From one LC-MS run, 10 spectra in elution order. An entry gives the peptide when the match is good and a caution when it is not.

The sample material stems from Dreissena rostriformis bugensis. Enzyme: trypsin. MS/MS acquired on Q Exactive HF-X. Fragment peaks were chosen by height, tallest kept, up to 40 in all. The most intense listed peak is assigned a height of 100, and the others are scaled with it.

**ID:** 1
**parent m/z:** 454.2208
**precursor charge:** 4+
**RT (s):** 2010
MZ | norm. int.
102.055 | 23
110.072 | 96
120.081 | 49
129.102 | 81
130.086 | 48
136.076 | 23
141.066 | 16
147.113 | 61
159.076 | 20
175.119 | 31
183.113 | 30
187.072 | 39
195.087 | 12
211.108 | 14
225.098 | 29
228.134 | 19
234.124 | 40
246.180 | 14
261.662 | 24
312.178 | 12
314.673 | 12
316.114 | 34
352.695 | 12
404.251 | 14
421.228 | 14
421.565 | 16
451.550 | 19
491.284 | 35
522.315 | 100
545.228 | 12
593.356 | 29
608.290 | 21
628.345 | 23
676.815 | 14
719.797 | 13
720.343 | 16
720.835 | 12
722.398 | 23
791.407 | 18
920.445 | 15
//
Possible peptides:
1. LNFSHGTHEYHSGTVK | 75%
Peak identities: imm. H = 110.07 | y1-H2O = 129.10 | y1 = 147.11 | imm. F = 120.08 | y1-NH3 = 130.09 | y5 = 491.28 | int. SH = 225.10 | imm. Y = 136.08 | y6 = 628.35 | imm. E = 102.06 | y11²⁺ = 608.29 | int. GT = 159.08 | y12³⁺ = 451.55 | b2 = 228.13 | y7 = 791.41 | int. GT-H2O = 141.07 | y13²⁺ = 720.34 | y8 = 920.45 | y12²⁺ = 676.82 | b2-NH3 = 211.11 | y4 = 404.25 | y2 = 246.18 | int. HG = 195.09 | y6²⁺ = 314.67

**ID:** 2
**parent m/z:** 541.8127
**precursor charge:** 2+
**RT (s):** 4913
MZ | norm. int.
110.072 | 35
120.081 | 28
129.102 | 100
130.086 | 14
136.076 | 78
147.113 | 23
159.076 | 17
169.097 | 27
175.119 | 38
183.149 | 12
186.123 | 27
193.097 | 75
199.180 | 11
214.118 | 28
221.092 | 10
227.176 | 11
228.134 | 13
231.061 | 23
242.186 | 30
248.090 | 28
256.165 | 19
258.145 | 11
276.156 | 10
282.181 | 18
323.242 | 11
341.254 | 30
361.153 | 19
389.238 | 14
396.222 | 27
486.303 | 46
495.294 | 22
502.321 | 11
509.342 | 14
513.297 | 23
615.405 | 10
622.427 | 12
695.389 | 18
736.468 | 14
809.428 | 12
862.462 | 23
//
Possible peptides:
1. LKVPAINVND | 99%
PTMs: none | From protein: Adenosylhomocysteinase (DPMN_193102, A0A9D3Y3L3) | Order taken from the database: L1-K2, P4-A5, N9-D10
Peak identities: b3 = 341.25 | b2 = 242.19 | y2 = 248.09 | y2-NH3 = 231.06 | b7 = 736.47 | b5 = 509.34 | b6 = 622.43 | b3-H2O = 323.24

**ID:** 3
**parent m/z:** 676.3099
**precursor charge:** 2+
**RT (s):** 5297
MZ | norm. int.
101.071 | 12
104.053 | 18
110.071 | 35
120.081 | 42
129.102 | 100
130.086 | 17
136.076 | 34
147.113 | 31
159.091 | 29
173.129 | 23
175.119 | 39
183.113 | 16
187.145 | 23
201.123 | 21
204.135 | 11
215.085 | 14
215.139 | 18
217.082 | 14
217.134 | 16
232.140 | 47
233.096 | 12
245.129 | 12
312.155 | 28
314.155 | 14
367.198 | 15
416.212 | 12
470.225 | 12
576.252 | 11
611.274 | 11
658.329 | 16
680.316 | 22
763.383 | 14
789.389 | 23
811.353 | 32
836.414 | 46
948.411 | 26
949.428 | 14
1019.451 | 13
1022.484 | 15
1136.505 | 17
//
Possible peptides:
1. MTVAHMWFDGR with an M+1 precursor | 99%
PTMs: none | Order taken from the database: M1-T2, W7-D9
Peak identities: y2 = 232.14 | imm. F = 120.08 | y1 = 175.12 | imm. H = 110.07 | y6 = 811.35 | imm. W = 159.09 | y7 = 948.41 | y5 = 680.32 | imm. M = 104.05 | b3-H2O = 314.16 | b2-H2O = 215.09 | y8 = 1019.45 | b2 = 233.10

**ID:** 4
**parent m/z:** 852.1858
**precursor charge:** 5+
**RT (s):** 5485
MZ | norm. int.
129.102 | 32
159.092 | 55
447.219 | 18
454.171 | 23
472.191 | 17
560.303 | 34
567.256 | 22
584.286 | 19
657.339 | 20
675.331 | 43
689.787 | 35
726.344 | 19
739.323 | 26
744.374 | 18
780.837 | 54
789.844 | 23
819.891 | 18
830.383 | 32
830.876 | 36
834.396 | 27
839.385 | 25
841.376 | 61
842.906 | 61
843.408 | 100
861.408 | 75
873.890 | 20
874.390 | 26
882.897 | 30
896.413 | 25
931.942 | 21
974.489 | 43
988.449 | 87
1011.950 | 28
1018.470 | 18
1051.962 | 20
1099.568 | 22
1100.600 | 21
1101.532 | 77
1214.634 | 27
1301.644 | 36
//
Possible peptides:
1. TNHHGHSGYLNC(cam)VTVSPDGSLC(cam)ASGGKDGNAMLWDLNEGK with an M+1 precursor | 90%
PTMs: carbamidomethylation on C12 and carbamidomethylation on C22 | From protein: Small ribosomal subunit protein RACK1 (DPMN_025472, A0A9D4LPD0) | Order taken from the database: T1-C12, P17-L21, S24-M32, N37-K40
Peak identities: y7-H2O = 843.41 | y7 = 861.41 | imm. W = 159.09 | b14-H2O²⁺ = 780.84 | y6 = 675.33 | y8 = 974.49 | b15-NH3²⁺ = 830.88 | b12²⁺ = 689.79 | y5 = 560.30 | b15-H2O²⁺ = 830.38 | y1-H2O = 129.10 | b16²⁺ = 882.90 | y19²⁺ = 1011.95 | b13²⁺ = 739.32 | b16-NH3²⁺ = 874.39 | b15²⁺ = 839.39 | y17²⁺ = 896.41 | b14²⁺ = 789.84 | y18²⁺ = 931.94 | b20-H2O²⁺ = 1051.96 | b16-H2O²⁺ = 873.89 | y4 = 447.22

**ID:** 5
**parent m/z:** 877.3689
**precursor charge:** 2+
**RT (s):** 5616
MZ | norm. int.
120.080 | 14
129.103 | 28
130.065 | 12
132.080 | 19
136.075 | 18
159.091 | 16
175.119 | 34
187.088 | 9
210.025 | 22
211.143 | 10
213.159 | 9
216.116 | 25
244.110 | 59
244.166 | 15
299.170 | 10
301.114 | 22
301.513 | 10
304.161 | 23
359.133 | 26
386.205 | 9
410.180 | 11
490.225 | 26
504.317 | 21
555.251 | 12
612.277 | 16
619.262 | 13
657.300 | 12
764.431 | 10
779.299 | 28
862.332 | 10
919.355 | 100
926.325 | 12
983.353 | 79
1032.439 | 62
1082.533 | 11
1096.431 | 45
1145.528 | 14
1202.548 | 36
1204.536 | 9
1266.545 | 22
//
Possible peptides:
1. GWDQGLLGM(ox)C(cam)EGEER with an M+1 precursor | 99%
PTMs: oxidation on M9 and carbamidomethylation on C10 | From protein: peptidylprolyl isomerase (DPMN_095461, A0A9D4L7M0) | Order taken from the database: G1-W2, G5-L6, G12-E13
Peak identities: y8-CH4SO = 919.36 | y8 = 983.35 | y9-CH4SO = 1032.44 | b2 = 244.11 | y9 = 1096.43 | y11-CH4SO = 1202.55 | y1 = 175.12 | y6 = 779.30 | y4 = 490.23 | b3 = 359.13 | a2 = 216.12 | y2 = 304.16 | y11 = 1266.55 | int. DQG = 301.11 | imm. W = 159.09 | y10-CH4SO = 1145.53 | y5 = 619.26 | y7 = 926.33 | b6 = 657.30 | int. QGL = 299.17 | y7-CH4SO = 862.33

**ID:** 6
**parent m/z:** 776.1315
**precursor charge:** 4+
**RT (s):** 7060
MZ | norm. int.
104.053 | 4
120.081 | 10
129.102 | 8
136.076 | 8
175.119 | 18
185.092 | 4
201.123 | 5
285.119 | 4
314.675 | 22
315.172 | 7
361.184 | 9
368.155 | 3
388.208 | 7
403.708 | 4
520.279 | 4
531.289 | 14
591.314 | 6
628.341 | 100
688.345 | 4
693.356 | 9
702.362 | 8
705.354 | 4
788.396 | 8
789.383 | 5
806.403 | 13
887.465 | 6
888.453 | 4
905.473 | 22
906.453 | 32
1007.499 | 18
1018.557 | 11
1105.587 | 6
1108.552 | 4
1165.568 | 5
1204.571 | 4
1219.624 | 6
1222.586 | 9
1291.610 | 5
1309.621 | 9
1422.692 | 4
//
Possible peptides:
1. C(cam)DVDIRKDLYAN(deam)IVISGGSTM(ox)FPGIADR with an M+1 precursor | 90%
PTMs: carbamidomethylation on C1, deamidation on N12 and oxidation on M21 | From protein: Actin (DPMN_090914, A0A9D4L0N4) | Order taken from the database: C1-I13, V14-M21, G24-I25, A26-D27
Peak identities: y6 = 628.34 | y6²⁺ = 314.68 | y1 = 175.12 | y5 = 531.29 | imm. F = 120.08 | y3 = 361.18 | imm. Y = 136.08 | y7²⁺ = 388.21 | b13²⁺ = 789.38 | int. IS = 201.12 | imm. M = 104.05 | int. KDLY = 520.28

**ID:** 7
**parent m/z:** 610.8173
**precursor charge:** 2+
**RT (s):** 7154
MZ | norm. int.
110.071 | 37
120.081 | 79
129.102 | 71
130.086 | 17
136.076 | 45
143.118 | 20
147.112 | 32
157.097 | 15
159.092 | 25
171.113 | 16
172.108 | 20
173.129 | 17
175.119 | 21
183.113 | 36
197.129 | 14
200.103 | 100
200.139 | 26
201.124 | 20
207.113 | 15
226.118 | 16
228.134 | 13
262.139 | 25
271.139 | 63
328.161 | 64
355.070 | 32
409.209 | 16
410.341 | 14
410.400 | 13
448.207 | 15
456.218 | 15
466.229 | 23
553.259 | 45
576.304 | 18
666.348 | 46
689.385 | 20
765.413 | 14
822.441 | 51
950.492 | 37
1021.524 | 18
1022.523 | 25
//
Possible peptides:
1. (carb)-GVAGAGVLSGFDK | 90%
PTMs: carbamylation on the N-terminus | From protein: ADP/ATP translocase (DPMN_023716, A0A9D4RBM8) | Order taken from the database: G1-V2
Peak identities: b2 = 200.10 | imm. F = 120.08 | y1-H2O = 129.10 | b4 = 328.16 | b3 = 271.14 | y8 = 822.44 | y6 = 666.35 | y5 = 553.26 | y10 = 950.49 | int. LS-H2O = 183.11 | y1 = 147.11 | y2 = 262.14 | y4 = 466.23 | int. VA-CO = 143.12 | a2 = 172.11 | int. LS = 201.12 | y11 = 1021.52 | y1-NH3 = 130.09 | int. LS-CO = 173.13 | int. VA = 171.11 | y3 = 409.21 | int. GV = 157.10 | b6 = 456.22 | y7 = 765.41 | int. VAG = 228.13

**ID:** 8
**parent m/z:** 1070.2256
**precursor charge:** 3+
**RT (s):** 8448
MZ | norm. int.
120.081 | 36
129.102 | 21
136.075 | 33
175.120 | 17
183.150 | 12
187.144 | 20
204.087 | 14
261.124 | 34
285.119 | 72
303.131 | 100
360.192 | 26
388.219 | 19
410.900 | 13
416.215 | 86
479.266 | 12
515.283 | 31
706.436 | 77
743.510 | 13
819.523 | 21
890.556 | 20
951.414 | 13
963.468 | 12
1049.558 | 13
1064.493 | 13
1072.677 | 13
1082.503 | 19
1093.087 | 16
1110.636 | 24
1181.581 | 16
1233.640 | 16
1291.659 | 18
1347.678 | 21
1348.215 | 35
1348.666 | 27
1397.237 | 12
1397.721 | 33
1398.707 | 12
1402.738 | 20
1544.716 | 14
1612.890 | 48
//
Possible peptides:
1. (carb)-TTGIVLDSGDGVTHTVPIYEGYALPHAILR | 40%
Peak identities: b3 = 303.13 | b4 = 416.22 | y6 = 706.44 | b3-H2O = 285.12 | y14 = 1612.89 | imm. Y = 136.08 | b5 = 515.28 | y10 = 1110.64 | y7 = 819.52 | y8 = 890.56 | y12 = 1402.74 | a4 = 388.22 | b25-H2O²⁺ = 1291.66 | y1 = 175.12 | y23²⁺ = 1233.64 | y26²⁺ = 1397.24

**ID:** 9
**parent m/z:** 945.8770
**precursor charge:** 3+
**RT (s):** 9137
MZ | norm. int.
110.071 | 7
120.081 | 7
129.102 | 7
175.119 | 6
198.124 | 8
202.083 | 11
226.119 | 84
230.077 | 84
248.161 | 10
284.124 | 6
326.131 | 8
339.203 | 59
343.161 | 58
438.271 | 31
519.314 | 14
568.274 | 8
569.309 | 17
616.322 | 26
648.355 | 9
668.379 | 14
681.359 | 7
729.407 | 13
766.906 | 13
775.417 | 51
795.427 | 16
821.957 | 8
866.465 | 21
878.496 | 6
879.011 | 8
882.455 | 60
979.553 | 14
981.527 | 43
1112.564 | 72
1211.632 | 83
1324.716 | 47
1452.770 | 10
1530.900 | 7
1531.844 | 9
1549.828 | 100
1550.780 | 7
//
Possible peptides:
1. KAQLVIIAHDVDPLELVLHLPALC(cam)R with an M+2 precursor | 90%
PTMs: carbamidomethylation on C24 | From protein: 60S ribosomal protein L7a (DPMN_156138, A0A9D4J7A4) | Order taken from the database: K1-D12, P13-E15, P21-C24
Peak identities: y5 = 616.32 | y7 = 866.47 | y8 = 979.55 | y6 = 729.41 | b15²⁺ = 821.96 | y13 = 1530.90 | imm. H = 110.07 | y1 = 175.12 | b16²⁺ = 878.50

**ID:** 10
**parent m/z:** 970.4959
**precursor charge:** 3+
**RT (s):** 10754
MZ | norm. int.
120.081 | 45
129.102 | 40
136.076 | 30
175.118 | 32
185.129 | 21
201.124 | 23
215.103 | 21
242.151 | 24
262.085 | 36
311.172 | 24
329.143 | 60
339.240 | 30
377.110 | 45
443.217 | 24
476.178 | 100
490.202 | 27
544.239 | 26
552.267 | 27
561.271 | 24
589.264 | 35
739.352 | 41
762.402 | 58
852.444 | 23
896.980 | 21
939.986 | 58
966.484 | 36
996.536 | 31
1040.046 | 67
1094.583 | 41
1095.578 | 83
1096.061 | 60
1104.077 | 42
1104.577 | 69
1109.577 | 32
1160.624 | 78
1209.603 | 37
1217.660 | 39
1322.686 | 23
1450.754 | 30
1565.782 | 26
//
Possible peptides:
1. VDNM(ox)IIQSISLLDQLDKNINTFAMR with an M+1 precursor | 60%
2. VDNM(ox)IIQ(deam)SISLLDQLDKNINTFAMR | 25%
The extra dalton could be deamidation or an isotope peak.
Peak identities, taking the likeliest candidate: b4 = 476.18 | y19-NH3²⁺ = 1095.58 | y20²⁺ = 1160.62 | y19²⁺ isotope = 1104.58 | y18²⁺ = 1040.05 | b3 = 329.14 | y16²⁺ = 939.99 | int. DNM(ox) = 377.11 | imm. F = 120.08 | y19²⁺ = 1104.08 | y6 = 739.35 | y9 = 1094.58 | y10 = 1209.60 | y8 = 966.48 | int. NM(ox) = 262.09 | b5 = 589.26 | y1 = 175.12 | y17²⁺ = 996.54 | y12 = 1450.75 | y13 = 1565.78 | a5 = 561.27 | int. IQ = 242.15 | int. SI = 201.12 | y11 = 1322.69 | y7 = 852.44 | b2 = 215.10